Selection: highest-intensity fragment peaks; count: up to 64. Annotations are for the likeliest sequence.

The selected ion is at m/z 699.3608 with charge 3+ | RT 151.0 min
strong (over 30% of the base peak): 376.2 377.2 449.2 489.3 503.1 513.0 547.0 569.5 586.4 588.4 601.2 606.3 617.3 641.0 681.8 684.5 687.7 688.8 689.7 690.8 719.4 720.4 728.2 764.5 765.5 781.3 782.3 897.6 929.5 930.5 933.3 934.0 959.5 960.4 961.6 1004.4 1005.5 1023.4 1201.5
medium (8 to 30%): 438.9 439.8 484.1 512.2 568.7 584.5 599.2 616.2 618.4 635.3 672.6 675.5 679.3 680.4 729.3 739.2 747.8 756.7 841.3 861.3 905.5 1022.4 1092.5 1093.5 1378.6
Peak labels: 484.1 -> y(4) | 503.1 -> y(8)^2 | 547.0 -> b(7)^2 | 584.5 -> y(9)^2 | 599.2 -> y(5) | 606.3 -> b(3) | 641.0 -> y(10)^2 | 689.7 -> y(11)^2 | 719.4 -> b(4) | 728.2 -> y(6) | 729.3 -> y(6) M+1 | 841.3 -> y(7) | 929.5 -> b(6) | 933.3 -> b(13)^2 | 1004.4 -> y(8) | 1092.5 -> b(7)
Rank 1: (+229.16)-FQTIPLYYIEDHN(+0.98)GR (0.95)
Mods: a TMT 6/10/11-plex tag on the N-terminus and deamidation on N13; Calculated monoisotopic mass: 2095.0577 Da; Error: +1.3 ppm; Explained intensity: 27%; Bonds covered: 10 of 14; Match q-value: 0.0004; Taxon: Homo sapiens; Precursor neutral mass: 2095.061 Da

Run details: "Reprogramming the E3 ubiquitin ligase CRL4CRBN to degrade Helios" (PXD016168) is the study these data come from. Derived from Homo sapiens. Sample details: run type: fraction series; strain: Jurkat; material: cells; health: T-cell acute lymphoblastic leukemia cell line; time: 4 hours; tmt channels: vehicle (DMSO) x3, ALV1 1 µM, ALV2 1 µM; fraction: 4. The protease used was trypsin. Spectra were acquired by CID fragmentation; the instrument was Orbitrap Fusion Lumos. Low-resolution MS/MS; allow 0.5 m/z on fragment masses.